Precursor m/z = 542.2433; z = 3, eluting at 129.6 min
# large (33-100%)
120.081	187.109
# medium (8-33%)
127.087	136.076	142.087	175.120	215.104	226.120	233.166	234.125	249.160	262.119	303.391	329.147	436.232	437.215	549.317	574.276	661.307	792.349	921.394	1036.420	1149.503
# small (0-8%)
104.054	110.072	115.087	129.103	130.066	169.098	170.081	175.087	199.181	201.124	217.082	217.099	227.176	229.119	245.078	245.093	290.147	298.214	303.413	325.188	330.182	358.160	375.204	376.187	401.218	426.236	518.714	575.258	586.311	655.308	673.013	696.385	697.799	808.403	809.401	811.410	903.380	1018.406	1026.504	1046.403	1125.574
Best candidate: DVNFLDEMSHFDR, secure
Mods: none; Monoisotopic mass: 1623.6988 Da; Mass error: +5.7 ppm; Explained intensity: 66%; Protein: Catalase (Cat, P17336); Protein positions: 52-64; Measured neutral mass: 1623.708 Da; Peptide ends: one end was not made by the enzyme; Residues whose order the peaks leave open: D1-V2
Explained peaks: Imm-M at 104.05, Imm-H at 110.07, Imm-F at 120.08, y1 at 175.12, a2 at 187.11, int. LD-CO at 201.12, b2 at 215.10, int. DE-CO at 217.08, int. LD at 229.12, int. NF-CO at 234.13, int. DE at 245.08, int. NF at 262.12, y2 at 290.15, b3 at 329.15, int. LDE at 358.16, int. NFL at 375.20, int. FLD at 376.19, y3 at 437.22, y8++ at 518.71, y4 at 574.28, y9++ at 575.26, y5 at 661.31, y6 at 792.35, y7-H2O at 903.38, y7 at 921.39, y8-H2O at 1018.41, y8 at 1036.42, y9 at 1149.50

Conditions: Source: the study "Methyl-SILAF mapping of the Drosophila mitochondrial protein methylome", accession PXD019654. Organism(s): Drosophila melanogaster. The peptides result from digestion with trypsin. The spectra were recorded with HCD fragmentation.